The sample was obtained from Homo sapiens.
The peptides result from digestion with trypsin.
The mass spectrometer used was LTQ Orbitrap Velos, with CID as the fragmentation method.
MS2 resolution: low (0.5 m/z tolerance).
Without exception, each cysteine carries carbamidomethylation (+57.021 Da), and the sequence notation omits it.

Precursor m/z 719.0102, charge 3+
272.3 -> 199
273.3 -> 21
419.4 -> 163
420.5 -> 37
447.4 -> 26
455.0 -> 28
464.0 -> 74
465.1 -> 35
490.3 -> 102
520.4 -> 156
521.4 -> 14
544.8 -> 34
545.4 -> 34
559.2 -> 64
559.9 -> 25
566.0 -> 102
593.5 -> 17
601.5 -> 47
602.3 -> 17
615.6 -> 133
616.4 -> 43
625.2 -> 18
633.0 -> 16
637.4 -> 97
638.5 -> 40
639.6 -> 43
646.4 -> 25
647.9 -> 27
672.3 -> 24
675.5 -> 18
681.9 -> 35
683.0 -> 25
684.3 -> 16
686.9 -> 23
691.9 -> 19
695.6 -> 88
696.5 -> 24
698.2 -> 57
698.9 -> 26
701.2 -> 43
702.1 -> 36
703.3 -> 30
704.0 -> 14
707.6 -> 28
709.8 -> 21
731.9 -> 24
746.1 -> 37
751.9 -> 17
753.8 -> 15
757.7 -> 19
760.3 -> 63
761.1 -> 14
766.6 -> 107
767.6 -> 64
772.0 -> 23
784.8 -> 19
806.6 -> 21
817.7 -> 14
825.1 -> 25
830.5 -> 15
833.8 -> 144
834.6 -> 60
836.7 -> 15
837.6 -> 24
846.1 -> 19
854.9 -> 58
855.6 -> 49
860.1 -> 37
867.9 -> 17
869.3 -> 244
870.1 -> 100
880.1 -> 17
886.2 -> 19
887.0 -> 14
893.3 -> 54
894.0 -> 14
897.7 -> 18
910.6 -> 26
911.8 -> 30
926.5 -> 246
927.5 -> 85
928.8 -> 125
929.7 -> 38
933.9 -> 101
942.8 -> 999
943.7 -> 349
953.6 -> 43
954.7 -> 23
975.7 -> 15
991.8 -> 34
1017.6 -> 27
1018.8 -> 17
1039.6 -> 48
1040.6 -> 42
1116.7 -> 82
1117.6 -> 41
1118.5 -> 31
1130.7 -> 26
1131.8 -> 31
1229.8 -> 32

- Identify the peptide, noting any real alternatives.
  1) VPHIPFDFYLCEM[+15.9949]AFPR [99%]

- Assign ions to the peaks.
  942.8 (b15^2+), 926.5 (y7), 869.3 (b14^2+), 272.3 (y2), 419.4 (y3), 520.4 (y8^2+), 833.8 (b13^2+), 615.6 (b10^2+), 766.6 (y6), 490.3 (y4), 637.4 (y5), 695.6 (b11^2+), 927.5 (y7 M+1), 1116.7 (b9), 767.6 (y6 M+1), 1039.6 (y8), 953.6 (b8), 1117.6 (b9 M+1), 638.5 (y5 M+1), 420.5 (y3 M+1), 1229.8 (b10), 447.4 (b4), 954.7 (b8 M+1)

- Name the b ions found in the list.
  b4, b8, b9, b10, b11, b13, b14 and b15.

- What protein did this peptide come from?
  Interleukin enhancer-binding factor 2 (ILF2, Q12905), residues 27 to 43.

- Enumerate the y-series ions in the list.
  y2, y3, y4, y5, y6, y7 and y8.